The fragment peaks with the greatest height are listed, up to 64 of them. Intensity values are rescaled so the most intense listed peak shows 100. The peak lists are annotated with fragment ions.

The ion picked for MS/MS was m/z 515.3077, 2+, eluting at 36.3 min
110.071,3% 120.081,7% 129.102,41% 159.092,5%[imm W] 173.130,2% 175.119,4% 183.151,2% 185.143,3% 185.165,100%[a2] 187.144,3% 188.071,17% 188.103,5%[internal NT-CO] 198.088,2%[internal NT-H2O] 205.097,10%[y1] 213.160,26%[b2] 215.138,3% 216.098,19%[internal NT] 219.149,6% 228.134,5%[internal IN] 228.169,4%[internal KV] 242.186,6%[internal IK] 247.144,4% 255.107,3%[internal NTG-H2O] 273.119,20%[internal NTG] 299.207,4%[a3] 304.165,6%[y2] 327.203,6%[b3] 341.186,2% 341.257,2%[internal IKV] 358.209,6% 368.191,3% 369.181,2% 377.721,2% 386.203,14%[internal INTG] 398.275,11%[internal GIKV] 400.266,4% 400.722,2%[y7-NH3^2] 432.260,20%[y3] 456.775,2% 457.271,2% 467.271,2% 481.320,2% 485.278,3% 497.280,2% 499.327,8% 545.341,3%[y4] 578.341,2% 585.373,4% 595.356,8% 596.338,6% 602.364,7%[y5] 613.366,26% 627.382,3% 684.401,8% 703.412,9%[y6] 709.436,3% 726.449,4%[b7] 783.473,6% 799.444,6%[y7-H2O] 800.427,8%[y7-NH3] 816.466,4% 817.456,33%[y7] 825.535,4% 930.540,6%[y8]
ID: VINTGIKVW
Probability: 0.99
PTMs: none; Elemental formula: C49H80N12O12; Theoretical neutral mass: 1028.6019 Da; Mass error: -1.0 ppm; Intensity explained: 62%; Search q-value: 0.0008; Protein match: RNA cytosine C(5)-methyltransferase NSUN2 (NSUN2, Q08J23); Location: 580-588; Species: Homo sapiens; Neutral mass: 1028.601 Da; Termini: one end was not made by the enzyme

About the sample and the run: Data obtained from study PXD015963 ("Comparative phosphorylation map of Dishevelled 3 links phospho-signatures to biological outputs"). Sample organism: Homo sapiens. Experimental condition: strain: HEK293T; material: cells, anti-FLAG immunoprecipitate (DVL3 gel band); genotype: FLAG-DVL3 overexpression; treatment: PLK1 co-expression; extract: unenriched digest. The protease here was trypsin. Measured on LTQ Orbitrap Elite (HCD).